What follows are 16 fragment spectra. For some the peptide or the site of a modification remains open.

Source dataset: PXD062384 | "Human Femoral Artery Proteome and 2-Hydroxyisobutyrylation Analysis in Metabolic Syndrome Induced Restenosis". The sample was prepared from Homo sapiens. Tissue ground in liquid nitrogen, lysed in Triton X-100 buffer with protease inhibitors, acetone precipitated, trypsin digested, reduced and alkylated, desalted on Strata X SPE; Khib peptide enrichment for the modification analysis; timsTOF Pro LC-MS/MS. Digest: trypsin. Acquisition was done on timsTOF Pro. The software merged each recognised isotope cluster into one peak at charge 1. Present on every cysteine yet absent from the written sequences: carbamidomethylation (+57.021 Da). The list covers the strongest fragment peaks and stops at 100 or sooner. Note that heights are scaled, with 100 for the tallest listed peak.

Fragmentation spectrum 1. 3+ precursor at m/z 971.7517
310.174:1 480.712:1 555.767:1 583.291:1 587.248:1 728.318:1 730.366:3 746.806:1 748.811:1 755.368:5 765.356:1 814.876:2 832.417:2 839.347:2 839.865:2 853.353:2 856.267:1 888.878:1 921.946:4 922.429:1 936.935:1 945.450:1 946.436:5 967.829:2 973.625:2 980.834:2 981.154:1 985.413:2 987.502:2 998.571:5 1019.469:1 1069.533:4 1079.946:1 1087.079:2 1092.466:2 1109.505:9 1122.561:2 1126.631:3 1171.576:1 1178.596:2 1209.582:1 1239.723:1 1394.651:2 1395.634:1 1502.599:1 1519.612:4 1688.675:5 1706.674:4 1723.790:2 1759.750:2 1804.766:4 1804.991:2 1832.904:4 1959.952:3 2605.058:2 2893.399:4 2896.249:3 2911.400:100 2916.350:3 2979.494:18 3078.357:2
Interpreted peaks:
ion	m/z
y2	310.174
y4	583.291
y5	730.366
y7	946.436
y8	1109.505
y10	1394.651
y17^2	1079.946
b7	755.368
b14	1519.612
b15^2	853.353
b16	1804.766
b19^2	1092.466
y13-NH3^2	839.865
b14-NH3	1502.599
b15-NH3	1688.675
Top hit: SHSTQTLTCN[Deamidated]SDGEWVYN[Deamidated]TFCIYK
Match confidence: likely, 80%
Alternative assignments: something else - long shot, 20%

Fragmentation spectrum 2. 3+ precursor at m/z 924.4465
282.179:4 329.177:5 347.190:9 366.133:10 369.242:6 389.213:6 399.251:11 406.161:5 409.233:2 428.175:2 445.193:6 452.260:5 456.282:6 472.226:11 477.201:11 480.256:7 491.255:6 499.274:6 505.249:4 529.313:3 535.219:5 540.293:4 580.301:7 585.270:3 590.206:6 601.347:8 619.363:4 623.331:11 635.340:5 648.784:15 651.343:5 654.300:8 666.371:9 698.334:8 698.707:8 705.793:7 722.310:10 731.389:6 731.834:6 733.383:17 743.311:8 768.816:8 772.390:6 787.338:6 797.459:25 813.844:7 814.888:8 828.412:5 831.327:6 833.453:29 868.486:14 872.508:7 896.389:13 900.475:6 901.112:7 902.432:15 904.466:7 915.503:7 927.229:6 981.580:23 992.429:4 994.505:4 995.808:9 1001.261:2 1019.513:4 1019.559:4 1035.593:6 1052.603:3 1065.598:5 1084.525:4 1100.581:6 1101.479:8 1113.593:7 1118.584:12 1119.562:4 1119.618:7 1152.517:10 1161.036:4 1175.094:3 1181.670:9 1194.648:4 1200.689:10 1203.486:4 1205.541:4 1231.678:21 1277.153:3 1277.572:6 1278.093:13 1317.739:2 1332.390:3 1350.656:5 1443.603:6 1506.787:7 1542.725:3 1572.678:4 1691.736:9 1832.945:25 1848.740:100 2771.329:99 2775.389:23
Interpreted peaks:
ion	m/z
y3	347.190
y7	797.459
y8	868.486
y9	981.580
y10	1052.603
b10	1084.525
b13	1443.603
b13^2	722.310
b14	1572.678
b23^2	1277.572
y3-H2O	329.177
y10-NH3	1035.593
y11-H2O	1181.670
b12-H2O^2	648.784
parent	2771.329
Top hit: LSD[Dehydrated]VDRDGMLDDEEFALASHLIEAK
Match confidence: long shot, 10%
Alternative assignments: LS[Dehydrated]DVDRDGMLDDEEFALASHLIEAK - long shot, 5%; LSDVD[Dehydrated]RDGMLDDEEFALASHLIEAK - long shot, 5%; LSDVDRD[Dehydrated]GMLDDEEFALASHLIEAK - long shot, 5%; something else - likely, 75%

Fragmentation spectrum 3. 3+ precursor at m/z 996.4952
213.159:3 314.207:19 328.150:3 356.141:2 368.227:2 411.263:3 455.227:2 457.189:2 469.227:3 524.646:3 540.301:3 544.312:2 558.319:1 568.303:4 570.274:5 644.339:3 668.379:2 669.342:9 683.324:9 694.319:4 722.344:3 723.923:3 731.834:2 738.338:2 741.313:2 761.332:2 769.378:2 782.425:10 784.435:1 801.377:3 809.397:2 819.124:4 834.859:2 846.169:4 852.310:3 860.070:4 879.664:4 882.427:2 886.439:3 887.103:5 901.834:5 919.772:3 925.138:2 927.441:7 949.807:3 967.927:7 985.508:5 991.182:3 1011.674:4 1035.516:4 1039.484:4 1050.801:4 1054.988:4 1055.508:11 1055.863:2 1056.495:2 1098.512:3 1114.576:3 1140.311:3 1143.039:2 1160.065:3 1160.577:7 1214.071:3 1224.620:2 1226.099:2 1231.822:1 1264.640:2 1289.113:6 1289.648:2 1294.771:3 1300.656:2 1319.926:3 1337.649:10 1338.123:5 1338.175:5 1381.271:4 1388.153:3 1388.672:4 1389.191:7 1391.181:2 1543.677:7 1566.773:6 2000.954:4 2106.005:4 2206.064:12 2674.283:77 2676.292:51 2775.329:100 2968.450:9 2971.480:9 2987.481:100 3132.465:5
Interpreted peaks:
ion	m/z
y9	1114.576
y11	1300.656
y13	1566.773
y19	2206.064
y20^2	1160.065
y22^2	1289.113
y23	2674.283
y23^2	1337.649
y24	2775.329
y24^2	1388.153
b2	213.159
b3	314.207
b4	411.263
b5	540.301
b6	669.342
b7	782.425
b19	2106.005
y15-NH3^2	882.427
b12-NH3	1289.648
b22-H2O^2	1226.099
parent	2987.481
internal TPE	328.150
internal PEEI	469.227
internal PEEIVD	683.324
y20^2+i	1160.577
Top hit: VITPEEIVDPNVDEHSVMTYLSQFPK
Match confidence: very likely, 90%
Alternative assignments: none
Elemental formula: C134H207N31O44S | Protein's organism: Homo sapiens | Specificity: one end was not made by the enzyme

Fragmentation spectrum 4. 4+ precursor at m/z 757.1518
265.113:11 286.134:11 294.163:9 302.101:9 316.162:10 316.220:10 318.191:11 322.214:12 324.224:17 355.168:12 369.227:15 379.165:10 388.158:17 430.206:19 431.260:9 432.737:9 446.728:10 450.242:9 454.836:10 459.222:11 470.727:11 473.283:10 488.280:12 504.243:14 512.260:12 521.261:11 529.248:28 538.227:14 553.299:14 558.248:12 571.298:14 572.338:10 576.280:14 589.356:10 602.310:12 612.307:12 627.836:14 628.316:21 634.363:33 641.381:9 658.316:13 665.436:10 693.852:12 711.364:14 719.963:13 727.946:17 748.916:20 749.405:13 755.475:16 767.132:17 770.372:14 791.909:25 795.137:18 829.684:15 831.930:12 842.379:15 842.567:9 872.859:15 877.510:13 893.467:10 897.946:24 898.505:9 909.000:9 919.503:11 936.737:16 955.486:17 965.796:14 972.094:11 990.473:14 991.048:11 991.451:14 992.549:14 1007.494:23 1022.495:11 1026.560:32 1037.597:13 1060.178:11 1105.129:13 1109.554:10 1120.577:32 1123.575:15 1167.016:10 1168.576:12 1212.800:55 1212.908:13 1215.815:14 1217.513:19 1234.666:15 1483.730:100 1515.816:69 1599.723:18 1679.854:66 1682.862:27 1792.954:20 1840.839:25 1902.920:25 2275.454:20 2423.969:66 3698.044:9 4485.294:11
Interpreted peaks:
ion	m/z
y9	842.379
y12	1168.576
y13^2	658.316
y14^2	693.852
y15	1483.730
y16^2	791.909
y17	1679.854
y18	1792.954
b4	450.242
b6	634.363
b9^2	446.728
b10	1007.494
b10^2	504.243
b11	1120.577
y8-H2O^2	355.168
y12-NH3^2	576.280
y17-NH3^2	831.930
b10-NH3	990.473
internal PAFN	430.206
Top hit: HIAQLAGNSDLILPVPAFNVIN[Deamidated]GGSHAGNK
Match confidence: likely, 70%
Alternative assignments: HIAQLAGNSDLILPVPAFNVINGGSHAGN[Deamidated]K - long shot, 15%; something else - long shot, 15%
Protein's organism: Homo sapiens

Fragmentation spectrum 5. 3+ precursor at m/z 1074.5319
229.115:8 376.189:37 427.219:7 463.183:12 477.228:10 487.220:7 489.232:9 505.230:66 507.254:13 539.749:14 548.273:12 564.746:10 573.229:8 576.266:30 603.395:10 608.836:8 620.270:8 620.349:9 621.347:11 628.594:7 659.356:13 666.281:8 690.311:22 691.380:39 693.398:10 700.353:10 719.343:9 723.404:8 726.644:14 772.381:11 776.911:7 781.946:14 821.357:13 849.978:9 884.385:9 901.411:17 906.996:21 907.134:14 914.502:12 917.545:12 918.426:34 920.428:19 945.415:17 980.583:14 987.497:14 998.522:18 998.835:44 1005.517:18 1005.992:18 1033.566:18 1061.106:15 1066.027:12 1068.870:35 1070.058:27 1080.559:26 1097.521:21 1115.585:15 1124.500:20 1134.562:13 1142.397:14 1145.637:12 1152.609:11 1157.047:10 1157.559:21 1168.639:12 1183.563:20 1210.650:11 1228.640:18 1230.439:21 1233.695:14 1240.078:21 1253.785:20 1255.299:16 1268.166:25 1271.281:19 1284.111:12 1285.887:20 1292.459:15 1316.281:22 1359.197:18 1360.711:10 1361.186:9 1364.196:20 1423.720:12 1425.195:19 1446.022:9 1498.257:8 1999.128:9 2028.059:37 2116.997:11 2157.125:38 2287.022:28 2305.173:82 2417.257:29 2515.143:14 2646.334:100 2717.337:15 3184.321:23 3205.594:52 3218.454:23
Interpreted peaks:
ion	m/z
y5	507.254
y6	620.349
y7	691.380
y9	917.545
y12	1233.695
y16^2	849.978
y17^2	906.996
y19	2028.059
y20	2157.125
y21^2	1152.609
y22	2417.257
y24	2646.334
y25	2717.337
y25^2	1359.197
y26^2	1423.720
b2	229.115
b3	376.189
b4	505.230
b5	576.266
b6	690.311
b8	918.426
b16^2	945.415
b18	2116.997
y12-NH3^2	608.836
y19-H2O^2	1005.517
y20-H2O^2	1070.058
b4-H2O	487.220
b8-NH3	901.411
b20-H2O	2287.022
a5	548.273
parent-NH3^3	1068.870
Top hit: DIFEANDLFENTNHTQVQSTLLALASMAK
Match confidence: near certain, 99%
Alternative assignments: none
Elemental formula: C140H221N37O48S | Protein's organism: Homo sapiens | Specificity: one end was not made by the enzyme

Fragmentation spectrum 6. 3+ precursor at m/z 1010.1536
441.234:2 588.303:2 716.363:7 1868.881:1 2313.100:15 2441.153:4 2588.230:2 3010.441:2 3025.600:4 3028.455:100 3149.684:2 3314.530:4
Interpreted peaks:
ion	m/z
y17	1868.881
y21	2313.100
y22	2441.153
y23	2588.230
b4	441.234
b5	588.303
b6	716.363
parent	3028.455
Top hit: PETLFQPSFIGMESAGIHETTYNSIMK
Match confidence: toss-up, 60%
Alternative assignments: something else - toss-up, 40%

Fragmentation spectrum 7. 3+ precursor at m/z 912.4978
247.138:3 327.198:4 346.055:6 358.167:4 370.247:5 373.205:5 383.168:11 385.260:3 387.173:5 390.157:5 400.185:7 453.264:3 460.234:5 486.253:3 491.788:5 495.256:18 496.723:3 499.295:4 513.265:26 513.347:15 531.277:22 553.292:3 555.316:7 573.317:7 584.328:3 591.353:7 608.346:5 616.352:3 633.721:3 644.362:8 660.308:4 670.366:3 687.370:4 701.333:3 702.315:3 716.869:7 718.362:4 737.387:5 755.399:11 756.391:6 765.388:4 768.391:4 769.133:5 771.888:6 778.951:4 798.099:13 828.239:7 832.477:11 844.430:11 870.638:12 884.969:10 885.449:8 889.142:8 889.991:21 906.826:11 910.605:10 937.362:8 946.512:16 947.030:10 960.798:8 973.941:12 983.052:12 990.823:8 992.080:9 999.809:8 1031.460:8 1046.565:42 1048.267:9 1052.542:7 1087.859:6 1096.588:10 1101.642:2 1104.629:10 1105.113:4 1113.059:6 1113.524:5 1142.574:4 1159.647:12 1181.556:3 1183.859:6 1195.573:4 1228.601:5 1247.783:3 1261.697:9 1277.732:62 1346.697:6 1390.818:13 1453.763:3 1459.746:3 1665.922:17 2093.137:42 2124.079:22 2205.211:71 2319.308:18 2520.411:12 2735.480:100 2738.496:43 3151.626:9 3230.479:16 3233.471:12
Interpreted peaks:
ion	m/z
y3	385.260
y4	513.347
y8^2	491.788
y11	1277.732
y12	1390.818
y14^2	832.477
y15^2	889.991
y16^2	946.512
y18^2	1046.565
y19	2205.211
y20^2	1159.647
y22	2520.411
b6	531.277
b7	644.362
b9	844.430
b5-H2O	400.185
b6-H2O	513.265
b8-H2O	755.399
parent-NH3^3	906.826
parent	2735.480
Top hit: ASGTTLLEALDCILPPTRPTDKPLR
Match confidence: near certain, 99%
Alternative assignments: none
Elemental formula: C119H203N33O38S | Specificity: one end was not made by the enzyme

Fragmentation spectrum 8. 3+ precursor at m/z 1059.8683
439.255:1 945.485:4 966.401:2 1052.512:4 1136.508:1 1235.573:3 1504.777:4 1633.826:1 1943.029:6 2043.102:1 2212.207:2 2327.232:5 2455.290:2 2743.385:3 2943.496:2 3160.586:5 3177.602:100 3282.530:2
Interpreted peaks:
ion	m/z
y9	1052.512
y13	1504.777
y14	1633.826
y17	1943.029
y20	2212.207
y21	2327.232
y22	2455.290
y24	2743.385
y26	2943.496
b8	966.401
b10	1136.508
b11	1235.573
parent	3177.602
internal PIVE	439.255
Top hit: YASICQQN[Deamidated]GIVPIVEPEILPDGDHDLKR
Match confidence: very likely, 85%
Alternative assignments: something else - long shot, 15%
Elemental formula: C139H221N37O46S

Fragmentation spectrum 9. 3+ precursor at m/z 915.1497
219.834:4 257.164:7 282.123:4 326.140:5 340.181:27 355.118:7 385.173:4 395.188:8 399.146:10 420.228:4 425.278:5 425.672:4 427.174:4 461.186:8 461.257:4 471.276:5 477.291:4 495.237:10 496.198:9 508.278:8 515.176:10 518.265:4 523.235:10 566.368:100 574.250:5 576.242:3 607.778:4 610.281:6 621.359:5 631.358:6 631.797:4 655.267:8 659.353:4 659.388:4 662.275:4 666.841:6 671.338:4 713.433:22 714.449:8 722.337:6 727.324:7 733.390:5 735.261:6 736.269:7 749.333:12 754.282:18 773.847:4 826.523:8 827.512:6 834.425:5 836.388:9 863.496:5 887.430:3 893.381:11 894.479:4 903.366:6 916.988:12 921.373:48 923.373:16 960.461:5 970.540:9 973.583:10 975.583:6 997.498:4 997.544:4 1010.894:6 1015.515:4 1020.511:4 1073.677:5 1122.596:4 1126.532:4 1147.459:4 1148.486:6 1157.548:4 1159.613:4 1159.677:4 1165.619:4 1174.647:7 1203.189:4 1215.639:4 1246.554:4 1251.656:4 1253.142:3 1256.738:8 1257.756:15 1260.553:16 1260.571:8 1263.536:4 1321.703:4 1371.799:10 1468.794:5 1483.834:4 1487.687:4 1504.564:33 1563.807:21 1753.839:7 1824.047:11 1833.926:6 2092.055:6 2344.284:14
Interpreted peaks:
ion	m/z
y5	566.368
y6	713.433
y7	826.523
y8	973.583
y10	1159.677
y11	1256.738
y16^2	863.496
y23^2	1253.142
b3	399.146
b4	496.198
b7^2	425.672
b8	921.373
b8^2	461.186
b10	1147.459
b11	1260.553
b14	1487.687
b16^2	836.388
b6-H2O	735.261
b8-H2O	903.366
a8	893.381
internal PAPEL	508.278
internal CPPC	515.176
internal PPCPA	523.235
internal PAPELL	621.359
Top hit: HTCPPCPAPELLGGPSVFLFPPKPK
Match confidence: very likely, 90%
Alternative assignments: none
Elemental formula: C128H195N31O32S2 | Specificity: one end was not made by the enzyme

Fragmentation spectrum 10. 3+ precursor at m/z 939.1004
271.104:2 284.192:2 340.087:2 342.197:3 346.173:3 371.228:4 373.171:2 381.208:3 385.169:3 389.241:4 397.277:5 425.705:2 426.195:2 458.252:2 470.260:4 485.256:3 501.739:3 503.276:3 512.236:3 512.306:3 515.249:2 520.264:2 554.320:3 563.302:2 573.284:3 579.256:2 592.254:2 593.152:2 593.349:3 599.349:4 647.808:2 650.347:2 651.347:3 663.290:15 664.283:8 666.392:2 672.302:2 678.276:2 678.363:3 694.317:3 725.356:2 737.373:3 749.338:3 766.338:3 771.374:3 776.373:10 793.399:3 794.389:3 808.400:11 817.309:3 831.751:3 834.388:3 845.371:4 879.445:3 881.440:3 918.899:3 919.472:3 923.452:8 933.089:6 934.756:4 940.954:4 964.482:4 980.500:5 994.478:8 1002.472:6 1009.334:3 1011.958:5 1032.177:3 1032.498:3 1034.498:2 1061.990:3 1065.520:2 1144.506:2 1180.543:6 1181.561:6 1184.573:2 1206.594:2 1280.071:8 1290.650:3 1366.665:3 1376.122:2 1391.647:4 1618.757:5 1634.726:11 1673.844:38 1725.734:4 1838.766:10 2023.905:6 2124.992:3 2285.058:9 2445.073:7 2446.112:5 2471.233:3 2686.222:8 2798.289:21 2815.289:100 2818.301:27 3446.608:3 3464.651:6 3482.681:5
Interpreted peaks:
ion	m/z
y3	389.241
y5	563.302
y6	650.347
y7	737.373
y8	808.400
y9	879.445
y10	980.500
y17	1838.766
y19^2	1011.958
y21	2285.058
y22	2445.073
y24	2686.222
b3	371.228
b5	694.317
b6	793.399
y4-H2O	458.252
y11-NH3	1034.498
y13-NH3^2	647.808
b6-NH3	776.373
parent-H2O^3	933.089
parent	2815.289
Top hit: EKLCYVALDFENEMATAASSSSLEK with a sodium ion in place of a proton (+21.982 Da) (unlocalised)
Match confidence: very likely, 90%
Alternative assignments: none

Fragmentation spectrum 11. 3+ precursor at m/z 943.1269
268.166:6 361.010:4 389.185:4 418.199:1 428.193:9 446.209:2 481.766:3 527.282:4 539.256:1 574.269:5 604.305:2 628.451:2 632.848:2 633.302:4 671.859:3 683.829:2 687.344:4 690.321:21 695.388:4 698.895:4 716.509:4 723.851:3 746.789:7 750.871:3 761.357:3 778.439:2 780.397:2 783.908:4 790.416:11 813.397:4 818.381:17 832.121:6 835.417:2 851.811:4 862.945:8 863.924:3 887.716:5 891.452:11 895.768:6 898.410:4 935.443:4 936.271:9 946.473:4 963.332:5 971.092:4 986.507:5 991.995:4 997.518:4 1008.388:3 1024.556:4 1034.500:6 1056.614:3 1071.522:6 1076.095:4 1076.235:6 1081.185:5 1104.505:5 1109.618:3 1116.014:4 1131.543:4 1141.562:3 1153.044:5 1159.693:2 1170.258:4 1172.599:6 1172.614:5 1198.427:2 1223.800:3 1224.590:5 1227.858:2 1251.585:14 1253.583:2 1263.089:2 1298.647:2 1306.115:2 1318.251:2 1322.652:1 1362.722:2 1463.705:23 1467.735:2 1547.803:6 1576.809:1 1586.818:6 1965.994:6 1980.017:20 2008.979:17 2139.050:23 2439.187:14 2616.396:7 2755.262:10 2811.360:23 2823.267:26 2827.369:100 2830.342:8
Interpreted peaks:
ion	m/z
y5	633.302
y6	690.321
y7	761.357
y8	818.381
y11	1104.505
y12	1251.585
y15^2	813.397
y22	2439.187
b4	389.185
b5	446.209
b6	574.269
b7	687.344
b13	1463.705
b14	1576.809
b5-H2O	428.193
b12-H2O	1298.647
b13-NH3^2	723.851
b14-NH3^2	780.397
b17-NH3^2	946.473
parent	2827.369
Top hit: SGPFGQLFRPDNFIFGQTGAGNN[Deamidated]WAK
Match confidence: toss-up, 45%
Alternative assignments: SGPFGQLFRPDNFIFGQTGAGN[Deamidated]NWAK - toss-up, 45%; something else - long shot, 10%
Protein's organism: Homo sapiens

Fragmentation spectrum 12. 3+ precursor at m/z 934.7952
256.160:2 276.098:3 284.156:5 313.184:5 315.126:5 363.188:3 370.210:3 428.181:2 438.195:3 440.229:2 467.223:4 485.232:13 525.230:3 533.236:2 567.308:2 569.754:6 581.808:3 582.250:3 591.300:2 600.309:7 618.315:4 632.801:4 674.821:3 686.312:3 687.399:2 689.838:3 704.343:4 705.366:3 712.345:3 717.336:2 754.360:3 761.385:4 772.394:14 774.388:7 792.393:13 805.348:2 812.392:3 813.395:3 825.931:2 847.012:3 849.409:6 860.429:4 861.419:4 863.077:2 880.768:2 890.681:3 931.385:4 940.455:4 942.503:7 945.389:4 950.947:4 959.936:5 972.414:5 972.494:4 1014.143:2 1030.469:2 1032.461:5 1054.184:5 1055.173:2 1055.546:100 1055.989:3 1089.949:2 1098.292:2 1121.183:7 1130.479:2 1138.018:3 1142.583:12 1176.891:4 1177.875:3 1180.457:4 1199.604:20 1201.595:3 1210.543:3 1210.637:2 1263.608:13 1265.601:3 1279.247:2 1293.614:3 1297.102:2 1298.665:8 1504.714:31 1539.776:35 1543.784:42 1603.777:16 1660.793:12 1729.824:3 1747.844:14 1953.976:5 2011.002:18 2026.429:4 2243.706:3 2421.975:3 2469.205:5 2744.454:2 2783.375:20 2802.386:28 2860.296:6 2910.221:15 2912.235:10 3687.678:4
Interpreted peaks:
ion	m/z
y7	772.394
y9	942.503
y10	1055.546
y11	1142.583
y12	1199.604
y12^2	600.309
y13	1298.665
y16	1539.776
y20	1953.976
y21	2011.002
b4	315.126
b6	525.230
b7	582.250
b9	792.393
b10	849.409
b14	1263.608
b17	1504.714
b18	1603.777
b19	1660.793
b20	1747.844
y12-H2O^2	591.300
y15-NH3^2	705.366
y16-H2O^2	761.385
b9-H2O	774.388
b20-H2O	1729.824
parent	2802.386
internal P[Oxidation]GPP[Oxidation]G	438.195
Top hit: GSP[Oxidation]GPP[Oxidation]GPIGPP[Oxidation]GFP[Oxidation]GAVGSP[Oxidation]GLP[Oxidation]GLQGER
Match confidence: long shot, 25%
Alternative assignments: GSP[Oxidation]GP[Oxidation]PGPIGPP[Oxidation]GFP[Oxidation]GAVGSP[Oxidation]GLP[Oxidation]GLQGER - long shot, 10%; something else - likely, 65%

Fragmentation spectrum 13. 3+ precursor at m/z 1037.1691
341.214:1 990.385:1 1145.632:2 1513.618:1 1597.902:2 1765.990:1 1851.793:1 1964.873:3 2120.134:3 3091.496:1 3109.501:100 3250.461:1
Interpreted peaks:
ion	m/z
y3	341.214
y11	1145.632
y15	1597.902
y17	1765.990
y20	2120.134
b8	990.385
b16	1851.793
b17	1964.873
parent	3109.501
Top hit: SCDKTHTCPPCPAPELLGGPSVFLFPPK
Match confidence: toss-up, 60%
Alternative assignments: something else - toss-up, 40%

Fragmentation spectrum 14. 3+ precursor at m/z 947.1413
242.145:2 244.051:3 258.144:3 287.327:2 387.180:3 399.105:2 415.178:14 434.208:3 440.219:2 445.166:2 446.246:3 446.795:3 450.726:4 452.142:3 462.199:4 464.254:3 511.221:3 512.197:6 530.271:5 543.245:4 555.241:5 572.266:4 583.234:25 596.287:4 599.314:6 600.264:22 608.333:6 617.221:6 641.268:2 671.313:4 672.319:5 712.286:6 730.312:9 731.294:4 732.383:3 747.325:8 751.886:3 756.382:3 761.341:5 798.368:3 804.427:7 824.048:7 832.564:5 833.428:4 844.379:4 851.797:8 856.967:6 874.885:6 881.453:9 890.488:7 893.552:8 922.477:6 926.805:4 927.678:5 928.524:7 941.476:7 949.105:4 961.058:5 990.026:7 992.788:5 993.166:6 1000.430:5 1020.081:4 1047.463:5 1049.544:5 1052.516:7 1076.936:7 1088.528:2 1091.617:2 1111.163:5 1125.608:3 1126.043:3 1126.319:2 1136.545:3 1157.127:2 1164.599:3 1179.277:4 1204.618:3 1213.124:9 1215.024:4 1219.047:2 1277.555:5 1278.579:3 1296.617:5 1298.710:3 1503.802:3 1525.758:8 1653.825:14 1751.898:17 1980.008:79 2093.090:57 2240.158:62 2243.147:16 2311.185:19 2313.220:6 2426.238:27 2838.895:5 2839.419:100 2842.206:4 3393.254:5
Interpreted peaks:
ion	m/z
y5	671.313
y7	881.453
y12	1525.758
y13	1653.825
y16	1980.008
y17	2093.090
y18	2240.158
y19	2311.185
y20^2	1213.124
b4	415.178
b6	600.264
b7	747.325
y20-NH3^2	1204.618
b5-H2O	511.221
b5-NH3	512.197
b6-NH3	583.234
b7-NH3	730.312
a3	258.144
a6	572.266
parent-NH3^3	941.476
parent	2839.419
internal ENAF	462.199
Top hit: GDLENAFLNLVQCIQN[Deamidated]KPLYFADR
Match confidence: long shot, 35%
Alternative assignments: GDLENAFLN[Deamidated]LVQCIQNKPLYFADR - long shot, 35%; GDLENAFLNLVQCIQ[Deamidated]NKPLYFADR - long shot, 15%; something else - long shot, 15%
Protein's organism: Homo sapiens

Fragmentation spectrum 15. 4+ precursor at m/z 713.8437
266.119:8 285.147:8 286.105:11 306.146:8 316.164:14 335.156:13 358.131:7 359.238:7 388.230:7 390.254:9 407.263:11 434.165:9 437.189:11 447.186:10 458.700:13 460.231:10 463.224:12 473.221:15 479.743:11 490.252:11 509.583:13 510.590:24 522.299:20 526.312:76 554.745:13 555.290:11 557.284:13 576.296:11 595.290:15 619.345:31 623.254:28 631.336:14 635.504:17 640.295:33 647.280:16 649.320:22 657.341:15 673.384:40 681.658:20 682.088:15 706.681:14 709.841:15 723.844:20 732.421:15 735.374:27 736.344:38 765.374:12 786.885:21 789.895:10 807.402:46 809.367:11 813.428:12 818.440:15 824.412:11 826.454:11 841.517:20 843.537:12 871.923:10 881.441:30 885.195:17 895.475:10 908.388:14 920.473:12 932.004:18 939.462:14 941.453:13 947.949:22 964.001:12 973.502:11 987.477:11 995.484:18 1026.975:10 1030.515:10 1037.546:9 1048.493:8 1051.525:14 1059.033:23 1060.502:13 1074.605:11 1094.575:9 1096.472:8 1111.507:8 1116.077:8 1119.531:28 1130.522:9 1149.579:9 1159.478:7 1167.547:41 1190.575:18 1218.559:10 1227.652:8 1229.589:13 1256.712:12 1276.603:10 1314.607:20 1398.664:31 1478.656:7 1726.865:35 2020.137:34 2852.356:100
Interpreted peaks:
ion	m/z
y4	526.312
y5	673.384
y10^2	595.290
y11	1276.603
y13^3	509.583
y14^2	807.402
y15	1726.865
y15^3	576.296
y18^2	1030.515
y19^2	1059.033
b7	623.254
b8	736.344
b10	908.388
y7-NH3	826.454
y17-H2O^2	964.001
b12-H2O^2	554.745
parent	2852.356
Top hit: GAHN[Deamidated]GQGLGN[Deamidated]AFLSHISACDGIFHLTR
Match confidence: toss-up, 55%
Alternative assignments: GAHNGQ[Deamidated]GLGN[Deamidated]AFLSHISACDGIFHLTR - long shot, 30%
Protein's organism: Homo sapiens

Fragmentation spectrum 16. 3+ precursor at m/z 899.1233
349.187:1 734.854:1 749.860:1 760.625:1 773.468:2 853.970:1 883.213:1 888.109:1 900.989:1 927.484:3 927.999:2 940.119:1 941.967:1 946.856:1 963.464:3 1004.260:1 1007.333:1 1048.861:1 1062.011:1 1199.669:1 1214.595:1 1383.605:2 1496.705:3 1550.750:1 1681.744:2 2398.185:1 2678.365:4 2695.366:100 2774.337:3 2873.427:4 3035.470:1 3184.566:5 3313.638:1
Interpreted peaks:
ion	m/z
y11	1199.669
y15^2	853.970
y16^2	927.484
y22^2	1214.595
b12	1383.605
b13	1496.705
b19^2	1062.011
b14-NH3	1550.750
parent	2695.366
Top hit: [Delta:H(2)C(2)]-KLEGDASDFHEQIADLQAQIAELK
Match confidence: long shot, 30%
Alternative assignments: something else - likely, 70%